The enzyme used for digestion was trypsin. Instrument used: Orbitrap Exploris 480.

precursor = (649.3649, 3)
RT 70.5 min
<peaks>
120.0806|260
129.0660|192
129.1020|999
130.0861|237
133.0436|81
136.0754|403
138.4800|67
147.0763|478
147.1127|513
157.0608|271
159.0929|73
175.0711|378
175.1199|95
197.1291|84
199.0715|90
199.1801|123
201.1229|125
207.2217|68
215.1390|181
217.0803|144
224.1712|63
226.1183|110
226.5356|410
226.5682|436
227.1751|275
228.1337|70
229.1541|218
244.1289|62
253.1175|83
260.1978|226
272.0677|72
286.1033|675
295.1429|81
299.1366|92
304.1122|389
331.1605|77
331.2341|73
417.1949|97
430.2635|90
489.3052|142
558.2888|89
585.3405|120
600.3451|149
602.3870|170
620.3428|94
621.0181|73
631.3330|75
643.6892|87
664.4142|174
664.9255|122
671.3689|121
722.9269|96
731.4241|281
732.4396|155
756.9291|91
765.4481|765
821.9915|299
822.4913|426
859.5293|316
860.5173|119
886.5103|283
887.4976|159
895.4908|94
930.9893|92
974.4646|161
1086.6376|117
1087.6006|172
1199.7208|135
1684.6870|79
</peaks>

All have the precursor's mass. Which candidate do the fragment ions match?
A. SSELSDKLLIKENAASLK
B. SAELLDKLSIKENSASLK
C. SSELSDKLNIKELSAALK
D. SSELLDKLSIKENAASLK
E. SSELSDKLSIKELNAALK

Candidate C, SSELSDKLNIKELSAALK. How many b and y ions does each candidate match? 12 for A, 2 for B, 18 for C, 9 for D and 12 for E.

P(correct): 0.99
Fragment assignments:
- y1-H2O, 129.1020
- y1-NH3, 130.0861
- a2, 147.0763
- y1, 147.1127
- b2-H2O, 157.0608
- b2, 175.0711
- SE-H2O internal, 199.0715
- LS internal, 201.1229
- SE internal, 217.0803
- LN internal, 228.1337
- DK internal, 244.1289
- y2, 260.1978
- b3-H2O, 286.1033
- b3, 304.1122
- SDK internal, 331.1605
- y3, 331.2341
- b4, 417.1949
- y8++, 430.2635
- y5, 489.3052
- y6, 602.3870
- prec-NH3+++, 643.6892
- y12++, 664.4142
- y7, 731.4241
- y14-NH3++, 756.9291
- y14++, 765.4481
- y15++, 821.9915
- y15++ isotope, 822.4913
- y8, 859.5293
- y16++, 886.5103
- b9, 974.4646
- y10, 1086.6376
- y11, 1199.7208